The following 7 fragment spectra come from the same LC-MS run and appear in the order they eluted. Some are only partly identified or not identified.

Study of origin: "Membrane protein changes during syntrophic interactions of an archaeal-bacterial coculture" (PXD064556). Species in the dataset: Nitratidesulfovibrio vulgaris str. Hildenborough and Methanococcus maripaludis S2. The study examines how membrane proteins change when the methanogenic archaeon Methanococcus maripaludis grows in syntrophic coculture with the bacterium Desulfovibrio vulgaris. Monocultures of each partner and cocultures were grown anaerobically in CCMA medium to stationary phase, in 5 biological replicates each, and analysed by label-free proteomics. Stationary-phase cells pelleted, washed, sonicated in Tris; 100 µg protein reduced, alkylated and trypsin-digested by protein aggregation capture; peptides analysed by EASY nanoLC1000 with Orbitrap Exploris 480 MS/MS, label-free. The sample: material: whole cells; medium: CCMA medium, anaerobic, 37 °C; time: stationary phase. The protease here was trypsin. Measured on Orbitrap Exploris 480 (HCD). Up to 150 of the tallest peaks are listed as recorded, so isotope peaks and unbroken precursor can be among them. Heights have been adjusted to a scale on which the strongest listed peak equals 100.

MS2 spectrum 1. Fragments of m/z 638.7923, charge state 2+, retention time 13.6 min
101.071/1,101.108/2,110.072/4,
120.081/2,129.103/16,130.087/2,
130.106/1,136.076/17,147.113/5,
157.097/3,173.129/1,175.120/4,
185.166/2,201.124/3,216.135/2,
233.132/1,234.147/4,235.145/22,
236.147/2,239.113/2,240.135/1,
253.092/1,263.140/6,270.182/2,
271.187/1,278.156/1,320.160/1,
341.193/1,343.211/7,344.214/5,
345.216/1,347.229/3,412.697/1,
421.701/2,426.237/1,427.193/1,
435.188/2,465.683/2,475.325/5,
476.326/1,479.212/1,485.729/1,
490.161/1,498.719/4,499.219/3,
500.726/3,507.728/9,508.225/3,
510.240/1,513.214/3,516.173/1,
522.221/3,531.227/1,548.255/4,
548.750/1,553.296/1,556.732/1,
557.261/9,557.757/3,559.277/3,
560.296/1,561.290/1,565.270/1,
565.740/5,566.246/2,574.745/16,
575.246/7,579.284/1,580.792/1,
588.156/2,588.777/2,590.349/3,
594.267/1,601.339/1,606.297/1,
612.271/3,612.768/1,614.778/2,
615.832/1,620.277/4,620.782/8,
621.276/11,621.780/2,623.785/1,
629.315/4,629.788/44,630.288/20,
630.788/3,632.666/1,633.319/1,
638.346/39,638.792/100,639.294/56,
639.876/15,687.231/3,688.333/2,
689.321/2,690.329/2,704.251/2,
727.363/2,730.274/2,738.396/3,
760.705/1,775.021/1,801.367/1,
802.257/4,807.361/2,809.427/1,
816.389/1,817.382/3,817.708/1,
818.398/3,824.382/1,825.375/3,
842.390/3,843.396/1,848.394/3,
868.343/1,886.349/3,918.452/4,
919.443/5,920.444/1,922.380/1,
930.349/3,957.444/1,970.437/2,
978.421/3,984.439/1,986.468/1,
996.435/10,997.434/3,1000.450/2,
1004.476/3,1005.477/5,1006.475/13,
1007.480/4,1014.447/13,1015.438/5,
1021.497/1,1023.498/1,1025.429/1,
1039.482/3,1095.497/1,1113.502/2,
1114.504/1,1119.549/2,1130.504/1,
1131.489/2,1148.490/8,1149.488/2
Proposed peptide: YVGDDVDKISK plus a calcium ion in place of two protons (+37.947 Da), site not determined (90%)
Source protein: S-layer protein (slp, Q6M088)
Peak assignments: 101.11 is K immonium; 129.10 is y1-H2O; 130.09 is y1-NH3; 130.11 is y1-H2O 13C; 136.08 is Y immonium; 147.11 is y1; 157.10 is VG internal; 173.13 is IS-CO internal; 201.12 is IS internal; 216.14 is y2-H2O; 234.15 is y2; 235.15 is a2; 236.15 is a2 13C; 263.14 is b2; 320.16 is b3; 347.23 is y3; 412.70 is y7-H2O++; 421.70 is y7++; 435.19 is b4; 465.68 is b8++; 475.33 is y4; 476.33 is y4 13C; 479.21 is y8++; 498.72 is y9-H2O++; 499.22 is y9-H2O++ 13C; 507.73 is y9++; 508.23 is y9++ 13C; 513.21 is b9-H2O++; 522.22 is b9++; 548.26 is y10-H2O++; 556.73 is b10-H2O++; 557.26 is y10++; 565.74 is b10++; 566.25 is b10++ 13C; 588.16 is b5; 590.35 is y5; 629.79 is p-H2O++; 630.29 is p-H2O++ 13C; 630.79 is p-H2O++ 13C2; 638.79 is p++; 639.29 is p++ 13C; 687.23 is b6; 802.26 is b7; 824.38 is y7-H2O; 825.38 is y7-NH3; 842.39 is y7; 843.40 is y7 13C; 930.35 is b8; 996.44 is y9-H2O; 997.43 is y9-H2O 13C; 1014.45 is y9; 1025.43 is b9-H2O; 1095.50 is y10-H2O; 1113.50 is y10; 1114.50 is y10 13C

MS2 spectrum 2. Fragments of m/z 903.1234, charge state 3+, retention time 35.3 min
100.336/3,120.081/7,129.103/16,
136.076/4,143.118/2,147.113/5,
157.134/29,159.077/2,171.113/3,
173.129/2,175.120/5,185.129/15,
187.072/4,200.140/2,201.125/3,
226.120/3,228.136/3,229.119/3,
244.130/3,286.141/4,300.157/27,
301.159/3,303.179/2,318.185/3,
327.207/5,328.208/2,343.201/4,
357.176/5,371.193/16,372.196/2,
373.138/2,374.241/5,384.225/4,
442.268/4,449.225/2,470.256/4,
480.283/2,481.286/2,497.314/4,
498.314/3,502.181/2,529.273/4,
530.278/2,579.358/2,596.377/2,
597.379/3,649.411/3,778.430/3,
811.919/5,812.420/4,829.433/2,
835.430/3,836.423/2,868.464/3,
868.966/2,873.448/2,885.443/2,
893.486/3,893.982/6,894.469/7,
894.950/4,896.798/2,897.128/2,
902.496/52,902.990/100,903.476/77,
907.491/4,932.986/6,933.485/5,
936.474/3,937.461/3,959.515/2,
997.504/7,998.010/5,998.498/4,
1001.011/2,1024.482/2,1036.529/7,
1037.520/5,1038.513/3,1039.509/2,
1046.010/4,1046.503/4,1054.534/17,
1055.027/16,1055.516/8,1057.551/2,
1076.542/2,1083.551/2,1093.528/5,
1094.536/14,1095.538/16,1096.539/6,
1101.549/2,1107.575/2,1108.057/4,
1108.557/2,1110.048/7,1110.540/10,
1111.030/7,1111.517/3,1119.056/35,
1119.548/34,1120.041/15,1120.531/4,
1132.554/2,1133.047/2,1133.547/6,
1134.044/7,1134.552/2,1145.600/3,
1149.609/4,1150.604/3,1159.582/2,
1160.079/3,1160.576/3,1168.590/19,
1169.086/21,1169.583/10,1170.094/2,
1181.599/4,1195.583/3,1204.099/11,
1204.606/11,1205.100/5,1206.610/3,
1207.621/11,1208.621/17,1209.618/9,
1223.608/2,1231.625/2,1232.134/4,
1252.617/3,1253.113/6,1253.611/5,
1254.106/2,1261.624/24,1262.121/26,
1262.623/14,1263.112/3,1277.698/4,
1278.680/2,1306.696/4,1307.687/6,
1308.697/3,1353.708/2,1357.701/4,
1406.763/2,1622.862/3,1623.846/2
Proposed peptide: ALDAVENEEISEEKIEEEFKNLK with an M+1 precursor (99%)
Calculated mass: 2705.3283 Da; Share of listed intensity explained: 45%; Bond coverage: 17 of 22; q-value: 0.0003; Source protein: Methanogenesis marker protein 6 (MMP0337, Q6M0D4)
Peak assignments: 120.08 is F immonium; 129.10 is y1-H2O; 143.12 is AV-CO internal; 147.11 is y1; 157.13 is a2; 159.08 is DA-CO internal; 171.11 is AV internal; 173.13 is IS-CO internal; 185.13 is b2; 187.07 is DA internal; 200.14 is NL-CO internal; 201.13 is IS internal; 228.14 is NL internal; 229.12 is LD internal; 286.14 is DAV internal; 300.16 is b3; 301.16 is b3 13C; 343.20 is a4; 371.19 is b4; 372.20 is b4 13C; 373.14 is ENE internal; 374.24 is y3; 442.27 is a5; 470.26 is b5; 502.18 is ENEE internal; 649.41 is y5; 811.92 is y13++; 812.42 is y13++ 13C; 868.46 is y14++; 868.97 is y14++ 13C; 896.80 is p-H2O+++; 897.13 is p-H2O+++ 13C; 907.49 is y7; 932.99 is y15++; 933.49 is y15++ 13C; 997.50 is y16++; 998.01 is y16++ 13C; 1036.53 is y8; 1046.01 is y17-NH3++; 1046.50 is y17-NH3++ 13C; 1054.53 is y17++; 1055.03 is y17++ 13C; 1110.05 is y18-H2O++; 1119.06 is y18++; 1149.61 is y9; 1150.60 is y9 13C; 1159.58 is y19-H2O++; 1160.08 is y19-H2O++ 13C; 1160.58 is y19-H2O++ 13C2; 1168.59 is y19++; 1169.09 is y19++ 13C; 1169.58 is y19++ 13C2; 1170.09 is y19++ 13C3; 1195.58 is y20-NH3++; 1204.10 is y20++; 1204.61 is y20++ 13C; 1205.10 is y20++ 13C2; 1252.62 is y21-H2O++; 1253.11 is y21-NH3++; 1253.61 is y21-NH3++ 13C; 1254.11 is y21-NH3++ 13C2; 1261.62 is y21++; 1262.12 is y21++ 13C; 1262.62 is y21++ 13C2; 1277.70 is y10; 1406.76 is y11; 1622.86 is y13

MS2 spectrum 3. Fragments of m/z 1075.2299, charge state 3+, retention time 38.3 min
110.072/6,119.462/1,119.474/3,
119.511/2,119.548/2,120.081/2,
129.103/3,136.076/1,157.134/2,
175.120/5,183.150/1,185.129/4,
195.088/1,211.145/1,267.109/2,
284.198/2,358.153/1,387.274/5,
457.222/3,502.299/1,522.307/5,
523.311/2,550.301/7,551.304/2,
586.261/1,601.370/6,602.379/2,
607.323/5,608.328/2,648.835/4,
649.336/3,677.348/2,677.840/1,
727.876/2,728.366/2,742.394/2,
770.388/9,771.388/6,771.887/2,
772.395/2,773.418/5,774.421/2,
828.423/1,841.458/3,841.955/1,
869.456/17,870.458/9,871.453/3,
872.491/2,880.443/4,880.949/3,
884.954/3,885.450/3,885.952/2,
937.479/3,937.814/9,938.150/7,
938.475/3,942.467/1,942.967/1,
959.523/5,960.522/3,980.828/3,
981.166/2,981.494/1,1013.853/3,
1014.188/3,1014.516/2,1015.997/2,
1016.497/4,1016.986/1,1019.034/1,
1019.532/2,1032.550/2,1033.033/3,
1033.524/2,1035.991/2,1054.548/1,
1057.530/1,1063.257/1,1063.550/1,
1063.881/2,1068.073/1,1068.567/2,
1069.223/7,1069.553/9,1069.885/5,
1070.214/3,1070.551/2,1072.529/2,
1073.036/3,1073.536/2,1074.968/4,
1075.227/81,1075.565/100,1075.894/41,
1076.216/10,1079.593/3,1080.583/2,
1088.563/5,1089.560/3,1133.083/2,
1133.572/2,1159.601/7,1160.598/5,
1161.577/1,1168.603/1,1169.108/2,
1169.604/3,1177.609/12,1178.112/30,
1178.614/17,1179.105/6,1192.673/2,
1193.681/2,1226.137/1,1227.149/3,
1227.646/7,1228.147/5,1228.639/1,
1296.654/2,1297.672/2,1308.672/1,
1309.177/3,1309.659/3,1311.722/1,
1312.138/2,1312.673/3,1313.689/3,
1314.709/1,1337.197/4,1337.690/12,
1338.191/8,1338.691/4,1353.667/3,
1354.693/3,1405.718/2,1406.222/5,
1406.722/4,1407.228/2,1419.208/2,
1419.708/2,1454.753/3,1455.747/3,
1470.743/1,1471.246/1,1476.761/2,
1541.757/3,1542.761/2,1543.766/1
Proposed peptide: ALVEHGYVPIIFDNLSTGHAESVGDVDLVR with an M+1 precursor (99%)
Calculated mass: 3221.6357 Da; Share of listed intensity explained: 48%; Bond coverage: 23 of 29; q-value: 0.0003; Source protein: UDP-glucose 4-epimerase (galE, Q72CC3)
Peak assignments: 110.07 is H immonium; 120.08 is F immonium; 136.08 is Y immonium; 157.13 is a2; 175.12 is y1; 183.15 is PI-CO internal; 185.13 is b2; 195.09 is HG internal; 211.15 is PI internal; 267.11 is EH internal; 284.20 is b3; 358.15 is HGY internal; 387.27 is y3; 457.22 is HGYV internal; 502.30 is y4; 522.31 is a5; 523.31 is a5 13C; 550.30 is b5; 551.30 is b5 13C; 601.37 is y5; 607.32 is b6; 608.33 is b6 13C; 648.84 is y12++; 649.34 is y12++ 13C; 677.35 is y13++; 727.88 is y14++; 742.39 is a7; 770.39 is b7; 771.39 is b7 13C; 772.40 is b7 13C2; 773.42 is y7; 774.42 is y7 13C; 841.46 is b15++; 841.96 is b15++ 13C; 869.46 is b8; 870.46 is b8 13C; 872.49 is y8; 942.47 is y18++; 942.97 is y18++ 13C; 959.52 is y9; 960.52 is y9 13C; 1016.00 is y19++; 1016.50 is y19++ 13C; 1032.55 is b19++; 1069.22 is p-NH3+++; 1069.55 is p-NH3+++ 13C; 1069.89 is p-NH3+++ 13C2; 1070.21 is p-NH3+++ 13C3; 1072.53 is y20++; 1073.04 is y20++ 13C; 1073.54 is y20++ 13C2; 1079.59 is b10; 1088.56 is y10; 1089.56 is y10 13C; 1159.60 is y11; 1160.60 is y11 13C; 1168.60 is y22-H2O++; 1169.11 is y22-NH3++; 1169.60 is y22-NH3++ 13C; 1177.61 is y22++; 1178.11 is y22++ 13C; 1178.61 is y22++ 13C2; 1192.67 is b11; 1193.68 is b11 13C; 1227.15 is y23++; 1227.65 is y23++ 13C; 1228.15 is y23++ 13C2; 1228.64 is y23++ 13C3; 1296.65 is y12; 1308.67 is y24++; 1309.18 is y24++ 13C; 1337.20 is y25++; 1337.69 is y25++ 13C; 1338.19 is y25++ 13C2; 1338.69 is y25++ 13C3; 1353.67 is y13; 1405.72 is y26++; 1406.22 is y26++ 13C; 1406.72 is y26++ 13C2; 1407.23 is y26++ 13C3; 1541.76 is y15; 1542.76 is y15 13C; 1543.77 is y15 13C2

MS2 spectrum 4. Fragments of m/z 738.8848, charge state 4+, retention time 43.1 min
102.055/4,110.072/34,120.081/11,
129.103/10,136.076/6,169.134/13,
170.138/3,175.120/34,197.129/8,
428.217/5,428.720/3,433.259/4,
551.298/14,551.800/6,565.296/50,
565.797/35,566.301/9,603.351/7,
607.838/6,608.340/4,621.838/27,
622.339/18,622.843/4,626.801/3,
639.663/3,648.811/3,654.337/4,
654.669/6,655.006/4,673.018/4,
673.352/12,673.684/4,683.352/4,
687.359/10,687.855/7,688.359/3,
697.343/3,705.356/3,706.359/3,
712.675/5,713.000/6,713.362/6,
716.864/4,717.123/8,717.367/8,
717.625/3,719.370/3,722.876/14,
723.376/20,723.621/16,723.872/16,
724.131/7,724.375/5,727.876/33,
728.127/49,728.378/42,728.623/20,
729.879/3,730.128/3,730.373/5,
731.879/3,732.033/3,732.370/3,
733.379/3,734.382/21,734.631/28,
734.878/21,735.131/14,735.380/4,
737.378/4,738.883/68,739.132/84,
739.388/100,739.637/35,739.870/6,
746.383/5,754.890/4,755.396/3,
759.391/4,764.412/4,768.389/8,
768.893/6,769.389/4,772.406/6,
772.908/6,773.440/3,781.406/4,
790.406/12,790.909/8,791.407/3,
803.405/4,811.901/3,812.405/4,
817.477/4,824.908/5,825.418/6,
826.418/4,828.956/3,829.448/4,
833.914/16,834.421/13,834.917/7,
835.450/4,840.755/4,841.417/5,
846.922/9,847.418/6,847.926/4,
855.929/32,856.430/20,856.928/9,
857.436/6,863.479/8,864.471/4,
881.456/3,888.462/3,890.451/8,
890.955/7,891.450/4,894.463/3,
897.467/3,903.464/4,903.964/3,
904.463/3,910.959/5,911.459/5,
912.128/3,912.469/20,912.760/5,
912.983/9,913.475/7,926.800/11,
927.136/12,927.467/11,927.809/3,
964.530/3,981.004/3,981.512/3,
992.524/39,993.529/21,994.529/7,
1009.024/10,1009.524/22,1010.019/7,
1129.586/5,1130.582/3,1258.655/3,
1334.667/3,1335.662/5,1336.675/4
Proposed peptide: LYRPFSVEHLMAVLPASADTITVLDR and a calcium ion in place of two protons (+37.947 Da), position not fixed by the fragments (90%)
Source protein: Pyruvate:ferredoxin oxidoreductase (poR, Q726T1)
Peak assignments: 102.06 is E immonium; 110.07 is H immonium; 120.08 is F immonium; 136.08 is Y immonium; 175.12 is y1; 433.26 is b3; 565.30 is b9++; 565.80 is b9++ 13C; 566.30 is b9++ 13C2; 603.35 is y5; 621.84 is b10++; 622.34 is b10++ 13C; 622.84 is b10++ 13C2; 648.81 is y12++; 654.34 is y18+++; 654.67 is y18+++ 13C; 655.01 is y18+++ 13C2; 687.36 is b11++; 687.86 is b11++ 13C; 688.36 is b11++ 13C2; 697.34 is y19+++; 705.36 is y13++; 712.68 is b19+++; 722.88 is b12++; 723.38 is b12++ 13C; 723.87 is b12++ 13C2; 724.38 is b12++ 13C3; 730.37 is y20+++; 734.38 is p-H2O++++; 734.63 is p-NH3++++; 734.88 is p-NH3++++ 13C; 735.13 is p-NH3++++ 13C2; 735.38 is p-NH3++++ 13C3; 738.88 is p++++; 739.13 is p++++ 13C; 739.39 is p++++ 13C2; 739.64 is p++++ 13C3; 746.38 is y14-NH3++; 754.89 is y14++; 755.40 is y14++ 13C; 759.39 is y21+++; 764.41 is b6; 772.41 is b13++; 772.91 is b13++ 13C; 781.41 is y15-H2O++; 790.41 is y15++; 790.91 is y15++ 13C; 791.41 is y15++ 13C2; 817.48 is y7; 828.96 is b14++; 840.76 is y23+++; 846.92 is y16-H2O++; 847.42 is y16-H2O++ 13C; 847.93 is y16-H2O++ 13C2; 855.93 is y16++; 856.43 is y16++ 13C; 856.93 is y16++ 13C2; 857.44 is y16++ 13C3; 863.48 is b7; 888.46 is b24+++; 903.46 is y17-H2O++; 903.96 is y17-H2O++ 13C; 904.46 is y17-H2O++ 13C2; 912.47 is y17++; 926.80 is b25+++; 927.14 is b25+++ 13C; 927.47 is b25+++ 13C2; 927.81 is b25+++ 13C3; 964.53 is a8; 981.00 is y18++; 981.51 is y18++ 13C; 992.52 is b8; 993.53 is b8 13C; 994.53 is b8 13C2; 1129.59 is b9; 1130.58 is b9 13C

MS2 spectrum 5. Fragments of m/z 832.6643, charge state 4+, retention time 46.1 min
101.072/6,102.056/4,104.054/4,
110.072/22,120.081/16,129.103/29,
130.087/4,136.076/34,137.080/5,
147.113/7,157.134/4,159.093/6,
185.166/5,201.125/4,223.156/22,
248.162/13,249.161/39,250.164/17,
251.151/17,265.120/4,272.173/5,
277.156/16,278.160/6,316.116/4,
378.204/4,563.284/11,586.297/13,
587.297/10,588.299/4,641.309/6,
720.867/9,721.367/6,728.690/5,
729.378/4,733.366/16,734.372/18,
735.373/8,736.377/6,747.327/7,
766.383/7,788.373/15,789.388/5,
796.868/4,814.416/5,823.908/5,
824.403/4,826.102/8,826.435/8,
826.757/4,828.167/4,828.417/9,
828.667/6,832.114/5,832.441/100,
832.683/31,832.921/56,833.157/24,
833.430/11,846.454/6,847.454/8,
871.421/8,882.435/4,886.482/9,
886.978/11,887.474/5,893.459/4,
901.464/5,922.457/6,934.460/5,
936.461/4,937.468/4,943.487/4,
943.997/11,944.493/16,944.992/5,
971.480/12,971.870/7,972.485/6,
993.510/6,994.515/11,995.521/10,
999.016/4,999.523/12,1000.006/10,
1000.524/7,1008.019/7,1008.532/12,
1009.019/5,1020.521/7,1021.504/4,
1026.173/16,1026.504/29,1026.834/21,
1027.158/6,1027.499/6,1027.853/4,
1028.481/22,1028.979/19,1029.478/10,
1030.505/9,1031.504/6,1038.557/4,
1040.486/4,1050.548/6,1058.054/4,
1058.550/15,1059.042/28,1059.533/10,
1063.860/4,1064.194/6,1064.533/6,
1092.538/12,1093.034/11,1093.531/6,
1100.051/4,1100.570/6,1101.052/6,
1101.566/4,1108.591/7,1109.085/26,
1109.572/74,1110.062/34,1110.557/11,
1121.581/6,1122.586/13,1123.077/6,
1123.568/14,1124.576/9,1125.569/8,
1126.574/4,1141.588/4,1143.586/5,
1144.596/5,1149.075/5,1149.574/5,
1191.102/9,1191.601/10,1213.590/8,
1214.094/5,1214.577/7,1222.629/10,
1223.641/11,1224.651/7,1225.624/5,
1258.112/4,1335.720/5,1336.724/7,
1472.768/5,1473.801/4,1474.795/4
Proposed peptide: HIFENFIEIKNAEWDSFRTAVTDWETK with an M+1 precursor (99%)
Calculated mass: 3325.6044 Da; Share of listed intensity explained: 28%; Bond coverage: 13 of 26; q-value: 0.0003; Source protein: Glutamine synthetase (glnA, O59648)
Peak assignments: 102.06 is E immonium; 110.07 is H immonium; 120.08 is F immonium; 129.10 is y1-H2O; 130.09 is y1-NH3; 147.11 is y1; 159.09 is W immonium; 223.16 is a2; 248.16 is y2; 251.15 is b2; 563.28 is y4; 641.31 is b5; 720.87 is y12++; 721.37 is y12++ 13C; 728.69 is y18+++; 766.38 is y19+++; 788.37 is b6; 828.17 is p-NH3++++; 828.42 is p-NH3++++ 13C; 828.67 is p-NH3++++ 13C2; 871.42 is y14++; 901.46 is b7; 1026.17 is y25+++; 1026.50 is y25+++ 13C; 1026.83 is y25+++ 13C2; 1028.48 is y17++; 1028.98 is y17++ 13C; 1029.48 is y17++ 13C2; 1030.51 is b8; 1031.50 is b8 13C; 1063.86 is y26+++; 1064.19 is y26+++ 13C; 1064.53 is y26+++ 13C2; 1092.54 is y18++; 1093.03 is y18++ 13C; 1093.53 is y18++ 13C2; 1143.59 is b9; 1144.60 is b9 13C; 1149.08 is y19++; 1149.57 is y19++ 13C; 1213.59 is y20++; 1214.09 is y20++ 13C

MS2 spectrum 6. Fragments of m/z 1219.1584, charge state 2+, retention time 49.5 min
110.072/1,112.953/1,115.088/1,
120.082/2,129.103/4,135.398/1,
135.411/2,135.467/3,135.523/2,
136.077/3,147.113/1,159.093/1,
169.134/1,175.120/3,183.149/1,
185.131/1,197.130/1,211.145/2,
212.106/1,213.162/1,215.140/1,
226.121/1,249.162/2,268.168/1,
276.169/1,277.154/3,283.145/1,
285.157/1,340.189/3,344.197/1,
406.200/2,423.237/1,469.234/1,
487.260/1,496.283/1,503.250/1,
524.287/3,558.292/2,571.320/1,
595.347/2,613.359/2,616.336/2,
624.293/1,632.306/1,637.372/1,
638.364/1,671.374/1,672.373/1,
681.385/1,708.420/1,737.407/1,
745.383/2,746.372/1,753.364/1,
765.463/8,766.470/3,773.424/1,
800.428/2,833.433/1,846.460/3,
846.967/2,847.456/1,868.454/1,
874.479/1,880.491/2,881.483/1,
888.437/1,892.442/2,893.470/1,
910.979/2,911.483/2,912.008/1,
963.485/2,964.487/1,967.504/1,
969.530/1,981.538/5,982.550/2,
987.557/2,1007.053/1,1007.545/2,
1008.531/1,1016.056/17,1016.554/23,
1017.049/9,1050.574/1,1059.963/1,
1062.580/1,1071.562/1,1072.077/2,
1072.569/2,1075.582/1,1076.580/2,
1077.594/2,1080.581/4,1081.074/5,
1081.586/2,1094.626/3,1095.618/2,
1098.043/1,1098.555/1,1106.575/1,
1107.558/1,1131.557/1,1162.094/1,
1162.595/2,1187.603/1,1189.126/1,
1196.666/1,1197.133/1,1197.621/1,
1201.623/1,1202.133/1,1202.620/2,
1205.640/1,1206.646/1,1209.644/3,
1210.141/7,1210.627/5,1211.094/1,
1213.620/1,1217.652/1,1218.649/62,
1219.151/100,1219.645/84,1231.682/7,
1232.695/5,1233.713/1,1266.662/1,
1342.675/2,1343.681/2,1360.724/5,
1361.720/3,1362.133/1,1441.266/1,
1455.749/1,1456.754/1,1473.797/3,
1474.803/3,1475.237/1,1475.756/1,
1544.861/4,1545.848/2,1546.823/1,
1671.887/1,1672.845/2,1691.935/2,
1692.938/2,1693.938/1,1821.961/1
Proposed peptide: LYEPIEFALEHLTDKLTFTR with an M+1 precursor (99%)
Calculated mass: 2435.2737 Da; Share of listed intensity explained: 82%; Bond coverage: 19 of 19; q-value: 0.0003; Source protein: D-lactate dehydrogenase (cytochrome) (DVU_0253, Q72FG1)
Peak assignments: 110.07 is H immonium; 120.08 is F immonium; 136.08 is Y immonium; 175.12 is y1; 183.15 is PI-CO internal; 185.13 is AL internal; 197.13 is LT-H2O internal; 211.15 is PI internal; 215.14 is LT internal; 249.16 is a2; 276.17 is y2; 277.15 is b2; 340.19 is EPI internal; 406.20 is b3; 423.24 is y3; 487.26 is PIEF internal; 503.25 is b4; 524.29 is y4; 558.29 is PIEFA internal; 616.34 is b5; 637.37 is y5; 671.37 is PIEFAL internal; 672.37 is PIEFAL internal 13C; 737.41 is y12++; 745.38 is b6; 765.46 is y6; 766.47 is y6 13C; 846.46 is y14++; 846.97 is y14++ 13C; 880.49 is y7; 892.44 is b7; 910.98 is y15++; 911.48 is y15++ 13C; 963.49 is b8; 964.49 is b8 13C; 967.50 is y16++; 981.54 is y8; 982.55 is y8 13C; 1007.05 is y17-H2O++; 1007.55 is b17++; 1016.06 is y17++; 1016.55 is y17++ 13C; 1017.05 is y17++ 13C2; 1071.56 is y18-H2O++; 1072.08 is b18-H2O++; 1076.58 is b9; 1080.58 is y18++; 1081.07 is y18++ 13C; 1094.63 is y9; 1162.09 is y19++; 1162.60 is y19++ 13C; 1187.60 is b10-H2O; 1209.64 is p-H2O++; 1210.14 is p-NH3++; 1218.65 is p++; 1219.15 is p++ 13C; 1219.65 is p++ 13C2; 1231.68 is y10; 1232.70 is y10 13C; 1342.68 is b11; 1343.68 is b11 13C; 1360.72 is y11; 1361.72 is y11 13C; 1455.75 is b12; 1456.75 is b12 13C; 1473.80 is y12; 1474.80 is y12 13C; 1544.86 is y13; 1691.94 is y14; 1692.94 is y14 13C; 1693.94 is y14 13C2

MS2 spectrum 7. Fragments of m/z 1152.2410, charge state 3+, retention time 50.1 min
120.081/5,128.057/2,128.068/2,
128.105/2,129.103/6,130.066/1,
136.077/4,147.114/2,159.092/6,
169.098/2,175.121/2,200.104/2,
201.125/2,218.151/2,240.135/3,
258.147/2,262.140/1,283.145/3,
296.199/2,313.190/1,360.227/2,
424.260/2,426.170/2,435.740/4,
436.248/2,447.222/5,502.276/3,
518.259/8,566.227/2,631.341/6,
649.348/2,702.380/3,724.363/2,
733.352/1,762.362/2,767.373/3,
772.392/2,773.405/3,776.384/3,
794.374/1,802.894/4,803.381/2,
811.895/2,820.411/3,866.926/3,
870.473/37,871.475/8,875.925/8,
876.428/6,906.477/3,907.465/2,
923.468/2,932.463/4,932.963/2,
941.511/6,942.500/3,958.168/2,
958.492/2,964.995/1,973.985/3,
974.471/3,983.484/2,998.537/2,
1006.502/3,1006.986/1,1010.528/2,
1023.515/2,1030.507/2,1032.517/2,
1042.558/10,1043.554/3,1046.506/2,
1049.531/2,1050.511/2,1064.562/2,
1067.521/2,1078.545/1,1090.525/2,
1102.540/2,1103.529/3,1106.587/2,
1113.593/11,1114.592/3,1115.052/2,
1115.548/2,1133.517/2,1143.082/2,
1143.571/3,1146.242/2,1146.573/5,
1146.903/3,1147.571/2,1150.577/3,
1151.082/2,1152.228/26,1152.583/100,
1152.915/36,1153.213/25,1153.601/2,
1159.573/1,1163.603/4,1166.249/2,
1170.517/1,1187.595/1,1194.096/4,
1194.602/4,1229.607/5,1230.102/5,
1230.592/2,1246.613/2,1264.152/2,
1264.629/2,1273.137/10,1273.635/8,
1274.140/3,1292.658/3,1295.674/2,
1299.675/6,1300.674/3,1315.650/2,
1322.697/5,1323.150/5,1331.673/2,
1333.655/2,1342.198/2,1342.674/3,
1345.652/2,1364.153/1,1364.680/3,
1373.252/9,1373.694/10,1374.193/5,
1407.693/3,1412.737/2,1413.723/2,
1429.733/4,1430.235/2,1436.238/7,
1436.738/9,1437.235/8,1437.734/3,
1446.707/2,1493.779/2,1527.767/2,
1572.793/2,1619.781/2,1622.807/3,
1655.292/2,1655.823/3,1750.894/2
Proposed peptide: FYDSAPLAIEDVLNGRIDAAGMDILPAEDAAAK with a sodium ion in place of a proton (+21.982 Da) (unlocalised) (40%)
Peak assignments: 120.08 is F immonium; 129.10 is y1-H2O; 136.08 is Y immonium; 147.11 is y1; 201.13 is y2-NH3; 218.15 is y2; 283.15 is a2; 360.23 is y4; 426.17 is b3; 566.23 is b5-H2O; 772.39 is y8; 794.37 is b7; 1006.50 is b18++; 1010.53 is y30+++; 1113.59 is y11; 1114.59 is y11 13C; 1146.24 is p-H2O+++; 1146.57 is p-NH3+++; 1146.90 is p-NH3+++ 13C; 1333.66 is b25-NH3++; 1436.24 is y28++; 1436.74 is y28++ 13C; 1437.24 is y28++ 13C2; 1437.73 is y28++ 13C3; 1572.79 is y31++